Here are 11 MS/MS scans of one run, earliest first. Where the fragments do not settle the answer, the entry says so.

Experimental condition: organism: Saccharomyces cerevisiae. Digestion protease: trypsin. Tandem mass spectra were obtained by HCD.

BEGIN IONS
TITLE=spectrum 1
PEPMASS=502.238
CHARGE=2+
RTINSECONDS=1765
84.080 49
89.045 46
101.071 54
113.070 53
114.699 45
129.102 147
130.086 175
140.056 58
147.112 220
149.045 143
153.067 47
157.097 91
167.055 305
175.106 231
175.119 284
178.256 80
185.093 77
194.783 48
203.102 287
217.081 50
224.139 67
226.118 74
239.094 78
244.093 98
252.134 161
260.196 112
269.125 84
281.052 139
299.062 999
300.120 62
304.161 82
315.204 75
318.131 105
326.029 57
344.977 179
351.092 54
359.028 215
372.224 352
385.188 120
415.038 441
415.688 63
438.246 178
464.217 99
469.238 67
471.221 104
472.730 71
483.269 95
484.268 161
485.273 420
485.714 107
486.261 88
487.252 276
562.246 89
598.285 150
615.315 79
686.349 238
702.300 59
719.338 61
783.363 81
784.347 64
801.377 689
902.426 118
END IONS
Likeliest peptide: TTDAQN(deam)GPAK [0.99]
PTMs: deamidation on N6 | Calculated mass: 1002.4618 Da | Order not fixed by the main ion series: P8-A9
Marked peaks: 147.112 [y1]; 315.204 [y3]; 372.224 [y4]; 487.252 [y5]; 615.315 [y6]; 686.349 [y7]; 801.377 [y8]; 902.426 [y9]; 203.102 [b2]; 318.131 [b3]; 129.102 [y1-18]; 130.086 [y1-17]; 598.285 [y6-17]; 783.363 [y8-18]; 784.347 [y8-17]; 185.093 [b2-18]; 300.120 [b3-18]; 175.106 [a2]; 226.118 [internal GPA]; 84.080 [imm K-17]; 101.071 [imm Q]

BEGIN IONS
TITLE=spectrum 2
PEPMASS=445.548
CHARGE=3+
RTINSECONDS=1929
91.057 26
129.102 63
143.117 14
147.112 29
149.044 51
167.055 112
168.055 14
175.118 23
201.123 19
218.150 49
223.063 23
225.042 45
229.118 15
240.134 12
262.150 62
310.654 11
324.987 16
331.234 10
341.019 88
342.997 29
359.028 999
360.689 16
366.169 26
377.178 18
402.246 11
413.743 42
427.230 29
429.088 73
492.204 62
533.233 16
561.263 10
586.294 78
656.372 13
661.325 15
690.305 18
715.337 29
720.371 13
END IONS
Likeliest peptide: RNLSDEKN(deam)DSR [0.90]
PTMs: deamidation on N8 | Calculated mass: 1333.6222 Da | Order not fixed by the main ion series: R1-D5
Marked peaks: 175.118 [y1]; 262.150 [y2]; 377.178 [y3]; 492.204 [y4]; 310.654 [y5(2+)]; 586.294 [b5]; 715.337 [b6]; 366.169 [y6-18(2+)]

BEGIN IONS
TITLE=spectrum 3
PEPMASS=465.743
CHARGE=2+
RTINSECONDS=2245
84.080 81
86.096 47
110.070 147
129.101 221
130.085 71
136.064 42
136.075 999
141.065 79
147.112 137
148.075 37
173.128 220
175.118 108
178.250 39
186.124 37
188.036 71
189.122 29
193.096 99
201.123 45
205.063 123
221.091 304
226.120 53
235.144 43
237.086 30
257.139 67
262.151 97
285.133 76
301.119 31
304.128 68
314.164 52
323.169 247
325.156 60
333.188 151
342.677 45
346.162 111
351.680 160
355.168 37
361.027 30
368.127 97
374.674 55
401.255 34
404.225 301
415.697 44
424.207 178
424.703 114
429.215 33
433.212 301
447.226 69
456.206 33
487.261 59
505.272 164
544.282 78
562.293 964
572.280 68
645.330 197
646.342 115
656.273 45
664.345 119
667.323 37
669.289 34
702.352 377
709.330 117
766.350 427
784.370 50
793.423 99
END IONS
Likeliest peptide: HFDQAGKK [0.40]
Marked peaks: 147.112 [y1]; 646.342 [y6]; 793.423 [y7]; 285.133 [b2]; 656.273 [b6]; 784.370 [b7]; 129.101 [y1-18]; 130.085 [y1-17]; 766.350 [b7-18]; 257.139 [a2]; 84.080 [imm K-17]; 110.070 [imm H]

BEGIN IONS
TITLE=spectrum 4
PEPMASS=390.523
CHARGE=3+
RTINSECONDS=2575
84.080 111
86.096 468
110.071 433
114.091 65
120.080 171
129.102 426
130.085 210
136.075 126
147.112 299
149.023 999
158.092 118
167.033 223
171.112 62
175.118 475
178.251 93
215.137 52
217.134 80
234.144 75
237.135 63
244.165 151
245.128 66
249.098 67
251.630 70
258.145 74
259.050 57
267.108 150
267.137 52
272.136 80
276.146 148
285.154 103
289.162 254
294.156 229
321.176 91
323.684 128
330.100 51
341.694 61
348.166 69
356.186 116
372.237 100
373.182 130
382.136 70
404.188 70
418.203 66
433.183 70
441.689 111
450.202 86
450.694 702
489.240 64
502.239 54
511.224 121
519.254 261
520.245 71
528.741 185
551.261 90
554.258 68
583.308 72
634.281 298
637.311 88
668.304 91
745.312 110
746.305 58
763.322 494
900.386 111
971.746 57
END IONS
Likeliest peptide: LGVHEDTQ(deam)NR [0.90]; else LGVHEDTQN(deam)R [0.05]
Same sequence; the site is what is uncertain.
PTMs: deamidation on Q8 | Calculated mass: 1168.5473 Da | Order not fixed by the main ion series: none
Marked peaks for the first candidate: 175.118 [y1]; 289.162 [y2]; 418.203 [y3]; 519.254 [y4]; 634.281 [y5]; 763.322 [y6]; 900.386 [y7]; 450.694 [y7(2+)]; 528.741 [y9(2+)]; 171.112 [b2]; 158.092 [y1-17]; 272.136 [y2-17]; 745.312 [y6-18]; 746.305 [y6-17]; 441.689 [y7-18(2+)]; 237.135 [internal VH]; 249.098 [internal HE-18]; 267.108 [internal HE]; 294.156 [internal GVH]; 382.136 [internal HED]; 86.096 [imm L/I]; 110.071 [imm H]

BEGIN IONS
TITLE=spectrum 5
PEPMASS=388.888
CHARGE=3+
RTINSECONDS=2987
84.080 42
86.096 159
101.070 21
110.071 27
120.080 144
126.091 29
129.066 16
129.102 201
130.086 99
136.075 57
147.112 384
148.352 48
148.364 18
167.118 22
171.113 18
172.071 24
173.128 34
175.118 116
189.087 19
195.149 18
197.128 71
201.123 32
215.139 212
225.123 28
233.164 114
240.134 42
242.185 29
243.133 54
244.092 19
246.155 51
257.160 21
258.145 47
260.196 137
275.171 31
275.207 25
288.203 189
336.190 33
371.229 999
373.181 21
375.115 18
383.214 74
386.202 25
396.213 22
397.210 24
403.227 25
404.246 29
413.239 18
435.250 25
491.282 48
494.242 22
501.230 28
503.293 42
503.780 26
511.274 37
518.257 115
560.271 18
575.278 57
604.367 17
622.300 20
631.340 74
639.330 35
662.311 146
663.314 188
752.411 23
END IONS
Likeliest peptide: no peptide assigned

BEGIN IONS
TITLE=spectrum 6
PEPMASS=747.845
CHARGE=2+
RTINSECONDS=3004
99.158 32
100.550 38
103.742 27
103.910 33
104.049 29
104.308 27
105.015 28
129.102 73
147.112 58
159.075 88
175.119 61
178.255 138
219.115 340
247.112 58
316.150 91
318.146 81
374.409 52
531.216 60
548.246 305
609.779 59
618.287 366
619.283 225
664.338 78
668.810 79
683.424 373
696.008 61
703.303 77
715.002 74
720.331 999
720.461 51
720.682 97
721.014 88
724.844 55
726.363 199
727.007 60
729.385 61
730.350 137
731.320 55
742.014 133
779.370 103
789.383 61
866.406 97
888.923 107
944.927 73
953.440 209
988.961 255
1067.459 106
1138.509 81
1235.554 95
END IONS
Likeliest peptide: SATPANSSN(deam)GANFQK [0.98]
PTMs: deamidation on N9 | Calculated mass: 1493.6747 Da | Order not fixed by the main ion series: S1-A2, G10-Q14
Marked peaks: 147.112 [y1]; 664.338 [y6]; 779.370 [y7]; 866.406 [y8]; 953.440 [y9]; 1067.459 [y10]; 1138.509 [y11]; 1235.554 [y12]; 618.287 [y12(2+)]; 668.810 [y13(2+)]; 159.075 [b2]; 129.102 [y1-18]; 609.779 [y12-17(2+)]

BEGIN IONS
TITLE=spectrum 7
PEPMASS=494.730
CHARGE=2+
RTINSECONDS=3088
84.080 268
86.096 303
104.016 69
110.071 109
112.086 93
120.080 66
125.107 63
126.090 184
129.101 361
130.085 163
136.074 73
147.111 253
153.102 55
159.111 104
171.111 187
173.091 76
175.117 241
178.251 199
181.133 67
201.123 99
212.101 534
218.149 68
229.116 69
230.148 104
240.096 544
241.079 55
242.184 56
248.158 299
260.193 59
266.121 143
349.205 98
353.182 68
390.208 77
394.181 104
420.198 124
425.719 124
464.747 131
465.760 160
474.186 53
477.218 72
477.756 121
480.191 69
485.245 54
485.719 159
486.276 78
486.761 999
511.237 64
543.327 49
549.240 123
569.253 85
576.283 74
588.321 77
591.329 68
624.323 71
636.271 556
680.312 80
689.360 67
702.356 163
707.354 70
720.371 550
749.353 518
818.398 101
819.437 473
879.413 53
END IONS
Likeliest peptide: QE(-h2o)ISEMNR [0.90]
PTMs: dehydration on E2 | Calculated mass: 987.4444 Da | Order not fixed by the main ion series: Q1-E2, M6-N7
Marked peaks: 175.117 [y1]; 420.198 [y3]; 549.240 [y4]; 636.271 [y5]; 749.353 [y6]; 240.096 [b2]; 353.182 [b3]; 569.253 [b5]; 266.121 [y4-18(2+)]; 212.101 [a2]; 485.719 [p-18(2+)]; 86.096 [imm L/I]; 112.086 [imm R-17]

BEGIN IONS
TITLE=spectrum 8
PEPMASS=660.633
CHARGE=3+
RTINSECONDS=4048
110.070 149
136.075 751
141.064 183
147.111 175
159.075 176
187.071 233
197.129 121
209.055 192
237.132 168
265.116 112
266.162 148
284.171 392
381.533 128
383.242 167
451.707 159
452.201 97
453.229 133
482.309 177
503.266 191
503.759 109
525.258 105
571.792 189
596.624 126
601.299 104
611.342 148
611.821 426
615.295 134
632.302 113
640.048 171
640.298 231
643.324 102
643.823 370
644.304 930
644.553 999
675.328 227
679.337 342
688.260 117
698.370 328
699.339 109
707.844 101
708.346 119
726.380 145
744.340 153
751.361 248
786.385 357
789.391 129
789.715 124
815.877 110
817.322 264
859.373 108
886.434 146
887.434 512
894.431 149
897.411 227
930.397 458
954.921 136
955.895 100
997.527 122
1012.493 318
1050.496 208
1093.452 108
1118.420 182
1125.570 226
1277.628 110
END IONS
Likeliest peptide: unknown

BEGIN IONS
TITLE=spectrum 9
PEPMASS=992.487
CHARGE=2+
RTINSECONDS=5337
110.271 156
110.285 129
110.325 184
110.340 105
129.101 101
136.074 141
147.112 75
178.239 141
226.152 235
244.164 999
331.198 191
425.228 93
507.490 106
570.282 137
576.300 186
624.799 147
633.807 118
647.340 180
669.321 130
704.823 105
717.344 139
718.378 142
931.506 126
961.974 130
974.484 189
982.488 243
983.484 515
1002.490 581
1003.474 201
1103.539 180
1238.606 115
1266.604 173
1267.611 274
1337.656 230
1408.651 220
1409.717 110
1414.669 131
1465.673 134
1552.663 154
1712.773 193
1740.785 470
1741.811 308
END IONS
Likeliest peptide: (ac)-REEIFGLDTYAAGSTSPK [0.75]
Marked peaks: 147.112 [y1]; 244.164 [y2]; 331.198 [y3]; 576.300 [y6]; 647.340 [y7]; 718.378 [y8]; 982.488 [y10]; 1267.611 [y13]; 1414.669 [y14]; 570.282 [b4]; 717.344 [b5]; 1002.490 [b8]; 1103.539 [b9]; 1266.604 [b10]; 633.807 [b10(2+)]; 1337.656 [b11]; 669.321 [b11(2+)]; 1408.651 [b12]; 1465.673 [b13]; 1740.785 [b16]; 129.101 [y1-18]; 624.799 [b10-18(2+)]; 1238.606 [a10]; 983.484 [p-18(2+)]; 136.074 [imm Y]

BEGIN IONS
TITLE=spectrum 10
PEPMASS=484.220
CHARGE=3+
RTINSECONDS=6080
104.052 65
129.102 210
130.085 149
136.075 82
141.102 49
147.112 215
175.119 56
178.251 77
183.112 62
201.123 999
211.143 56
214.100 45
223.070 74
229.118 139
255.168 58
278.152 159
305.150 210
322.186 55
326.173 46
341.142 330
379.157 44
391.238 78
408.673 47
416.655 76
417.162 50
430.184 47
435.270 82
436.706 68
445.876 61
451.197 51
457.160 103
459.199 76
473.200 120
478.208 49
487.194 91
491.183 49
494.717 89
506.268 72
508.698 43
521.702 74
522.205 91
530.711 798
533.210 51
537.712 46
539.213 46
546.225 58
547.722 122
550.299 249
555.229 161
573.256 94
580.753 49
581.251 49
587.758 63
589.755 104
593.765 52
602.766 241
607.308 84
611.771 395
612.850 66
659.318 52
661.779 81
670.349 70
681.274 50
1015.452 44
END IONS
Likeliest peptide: DILSVDYTDIMK + a calcium ion in place of two protons (+37.947 Da) (site open) [0.90]
Marked peaks: 147.112 [y1]; 278.152 [y2]; 391.238 [y3]; 506.268 [y4]; 607.308 [y5]; 555.229 [y9(2+)]; 611.771 [y10(2+)]; 445.876 [y11(3+)]; 229.118 [b2]; 681.274 [b6]; 129.102 [y1-18]; 130.085 [y1-17]; 546.225 [y9-18(2+)]; 602.766 [y10-18(2+)]; 659.318 [y11-18(2+)]; 201.123 [a2]; 478.208 [p-18(3+)]; 104.052 [imm M]; 136.075 [imm Y]

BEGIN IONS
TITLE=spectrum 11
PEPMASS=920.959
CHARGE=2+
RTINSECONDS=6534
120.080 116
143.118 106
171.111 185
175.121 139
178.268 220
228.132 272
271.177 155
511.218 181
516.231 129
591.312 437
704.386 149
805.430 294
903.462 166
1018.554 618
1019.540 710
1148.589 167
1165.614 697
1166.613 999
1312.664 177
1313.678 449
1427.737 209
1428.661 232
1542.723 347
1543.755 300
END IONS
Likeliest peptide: no confident match